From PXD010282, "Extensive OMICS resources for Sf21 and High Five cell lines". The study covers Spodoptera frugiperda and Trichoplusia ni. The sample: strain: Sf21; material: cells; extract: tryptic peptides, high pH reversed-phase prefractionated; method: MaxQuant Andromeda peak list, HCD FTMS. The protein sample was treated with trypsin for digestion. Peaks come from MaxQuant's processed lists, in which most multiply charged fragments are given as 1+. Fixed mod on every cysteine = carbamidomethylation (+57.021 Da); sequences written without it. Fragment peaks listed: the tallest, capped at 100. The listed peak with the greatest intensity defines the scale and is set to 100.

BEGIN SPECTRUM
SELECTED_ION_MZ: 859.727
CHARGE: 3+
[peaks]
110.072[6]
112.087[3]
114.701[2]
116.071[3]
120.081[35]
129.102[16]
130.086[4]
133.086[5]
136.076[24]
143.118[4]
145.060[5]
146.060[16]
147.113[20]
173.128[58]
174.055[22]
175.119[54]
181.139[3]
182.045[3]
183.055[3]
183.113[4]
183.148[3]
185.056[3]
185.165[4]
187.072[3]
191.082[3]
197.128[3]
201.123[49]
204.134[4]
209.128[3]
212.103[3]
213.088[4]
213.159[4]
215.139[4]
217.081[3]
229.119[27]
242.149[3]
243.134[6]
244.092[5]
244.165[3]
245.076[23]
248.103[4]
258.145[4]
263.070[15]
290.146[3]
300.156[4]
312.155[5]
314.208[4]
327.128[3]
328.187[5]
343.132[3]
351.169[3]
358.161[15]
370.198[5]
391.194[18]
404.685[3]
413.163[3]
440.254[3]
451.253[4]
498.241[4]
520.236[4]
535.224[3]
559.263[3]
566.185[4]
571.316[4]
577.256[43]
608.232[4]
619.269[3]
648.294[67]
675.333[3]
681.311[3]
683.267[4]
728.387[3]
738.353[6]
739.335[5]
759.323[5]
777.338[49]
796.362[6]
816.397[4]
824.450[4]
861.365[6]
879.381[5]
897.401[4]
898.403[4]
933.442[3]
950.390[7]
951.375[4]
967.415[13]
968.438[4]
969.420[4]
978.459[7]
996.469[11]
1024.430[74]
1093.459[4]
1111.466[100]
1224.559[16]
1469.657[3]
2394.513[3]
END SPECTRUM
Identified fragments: {"y(1)": 175.119, "y(2)": 290.146, "y(3)": 391.194, "y(4)": 520.236, "y(5)": 577.256, "y(6)": 648.294, "y(7)": 777.338, "y(8)": 967.415, "y(9)": 1024.430, "y(10)": 1111.466, "b(2)": 201.123, "b(3)": 314.208, "b(6)": 739.335, "b(8)": 897.401, "b(9)": 996.469, "y(7)-H2O": 759.323, "y(8)-NH3": 950.390, "y(10)-H2O": 1093.459, "b(2)-H2O": 183.113, "b(6)-CH4SO": 675.333, "b(9)-H2O": 978.459, "a(2)": 173.128, "int(SG)": 145.060, "int(VL-CO)": 185.165, "int(GE)": 187.072, "int(VL)": 213.159, "int(EL-CO)": 215.139, "int(TD)": 217.081, "int(ID)": 229.119, "int(EL)": 243.134, "int(DE)": 245.076, "int(GW(+3.99))": 248.103, "int(SAV)": 258.145, "int(DM(+15.99))": 263.070, "int(VLD)": 328.187, "int(LDE)": 358.161, "R-NH3 immonium": 112.087, "Y immonium": 136.076, "b(8)+i": 898.403}
Likeliest peptide: SLIDM(+15.99)YSAVLDELSGW(+3.99)EAGETDR - 0.90
Share of listed intensity explained: 70% | Neutral mass: 2576.159 Da | Stretches of unproven order: S1-L2, D4-Y6, S7-A8, L10-L13